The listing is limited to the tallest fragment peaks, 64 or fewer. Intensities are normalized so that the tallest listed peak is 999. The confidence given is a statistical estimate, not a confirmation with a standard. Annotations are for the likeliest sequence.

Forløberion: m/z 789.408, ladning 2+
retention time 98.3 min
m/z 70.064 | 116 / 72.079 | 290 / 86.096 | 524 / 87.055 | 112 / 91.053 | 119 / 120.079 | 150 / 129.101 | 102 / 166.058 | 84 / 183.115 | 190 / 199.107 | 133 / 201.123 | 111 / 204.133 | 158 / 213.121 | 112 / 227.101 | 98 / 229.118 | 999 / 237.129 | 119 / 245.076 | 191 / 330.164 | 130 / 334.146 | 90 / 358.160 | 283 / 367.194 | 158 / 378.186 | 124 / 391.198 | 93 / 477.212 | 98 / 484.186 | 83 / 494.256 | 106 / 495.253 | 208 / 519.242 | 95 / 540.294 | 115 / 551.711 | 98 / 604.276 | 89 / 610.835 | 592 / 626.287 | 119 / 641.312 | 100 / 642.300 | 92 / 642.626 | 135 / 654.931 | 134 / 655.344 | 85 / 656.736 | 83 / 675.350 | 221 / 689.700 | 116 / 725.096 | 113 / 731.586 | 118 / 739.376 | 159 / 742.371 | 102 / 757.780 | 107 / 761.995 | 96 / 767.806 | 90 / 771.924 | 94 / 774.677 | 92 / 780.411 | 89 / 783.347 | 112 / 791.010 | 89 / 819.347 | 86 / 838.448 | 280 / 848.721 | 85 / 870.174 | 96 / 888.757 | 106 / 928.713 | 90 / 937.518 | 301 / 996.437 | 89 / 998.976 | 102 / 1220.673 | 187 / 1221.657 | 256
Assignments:
y2: 204.13
y5: 495.25
y6: 626.29
y7: 739.38
y8: 838.45
y9: 937.52
y12: 1220.67
y12(2+): 610.84
y13(2+): 675.35
b2: 229.12
b3: 358.16
b6: 641.31
y1-H2O: 129.10
a2: 201.12
a3: 330.16
precursor-H2O(2+): 780.41
internal EP-CO: 199.11
internal EP: 227.10
internal DE: 245.08
imm(P): 70.06
imm(V): 72.08
imm(L/I): 86.10
imm(F): 120.08
Matches: {"IDEPSVVVLMFGSGK": 0.90}
Theoretical neutral mass: 1576.8171 Da
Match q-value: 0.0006
Protein match: TATA-box-binding protein (tbp3, I3R6J6)
Location: 144-158
Organism: Haloferax mediterranei
Order not fixed by the main ion series: I1-D2, P4-V6, F11-S13, G14-K15

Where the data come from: Source species: Haloferax mediterranei ATCC 33500. Proteins were proteolysed with trypsin. Method used for fragmentation: CID.